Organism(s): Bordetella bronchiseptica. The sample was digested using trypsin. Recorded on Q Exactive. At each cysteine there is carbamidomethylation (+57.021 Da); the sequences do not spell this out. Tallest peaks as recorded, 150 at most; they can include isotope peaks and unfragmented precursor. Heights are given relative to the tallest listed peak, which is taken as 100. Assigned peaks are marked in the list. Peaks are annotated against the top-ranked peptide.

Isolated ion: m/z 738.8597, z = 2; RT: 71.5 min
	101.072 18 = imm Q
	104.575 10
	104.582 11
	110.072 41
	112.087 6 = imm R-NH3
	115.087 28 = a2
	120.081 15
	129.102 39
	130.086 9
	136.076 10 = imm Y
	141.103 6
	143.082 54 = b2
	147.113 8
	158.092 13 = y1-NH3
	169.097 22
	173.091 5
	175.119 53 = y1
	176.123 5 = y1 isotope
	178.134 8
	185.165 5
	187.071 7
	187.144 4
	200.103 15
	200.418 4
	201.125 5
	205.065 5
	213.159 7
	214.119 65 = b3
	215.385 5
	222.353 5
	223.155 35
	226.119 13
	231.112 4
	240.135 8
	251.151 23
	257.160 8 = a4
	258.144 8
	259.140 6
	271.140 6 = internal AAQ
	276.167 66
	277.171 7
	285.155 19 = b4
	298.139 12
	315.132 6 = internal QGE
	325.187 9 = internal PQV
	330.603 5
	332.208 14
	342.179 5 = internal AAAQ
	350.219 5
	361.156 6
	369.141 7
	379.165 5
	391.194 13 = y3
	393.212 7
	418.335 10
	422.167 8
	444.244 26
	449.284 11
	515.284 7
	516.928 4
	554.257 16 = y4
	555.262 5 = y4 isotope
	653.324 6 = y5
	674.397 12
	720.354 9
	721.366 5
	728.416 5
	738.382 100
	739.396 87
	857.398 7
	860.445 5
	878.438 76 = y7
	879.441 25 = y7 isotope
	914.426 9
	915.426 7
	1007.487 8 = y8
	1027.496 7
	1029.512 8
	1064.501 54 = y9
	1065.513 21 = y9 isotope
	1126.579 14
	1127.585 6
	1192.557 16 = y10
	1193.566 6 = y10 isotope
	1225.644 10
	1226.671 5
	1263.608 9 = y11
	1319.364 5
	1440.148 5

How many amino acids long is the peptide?
Residue count: 14.

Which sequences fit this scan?
AAAAQGEPQVYTDR
Conf.: 0.98
Looks chimeric with: HIVVLGHASCGGIR [z=2] - 251.151 -> b2, 350.219 -> b3, 449.284 -> b4, 914.426 -> y9, 1126.579 -> y11, 1225.644 -> y12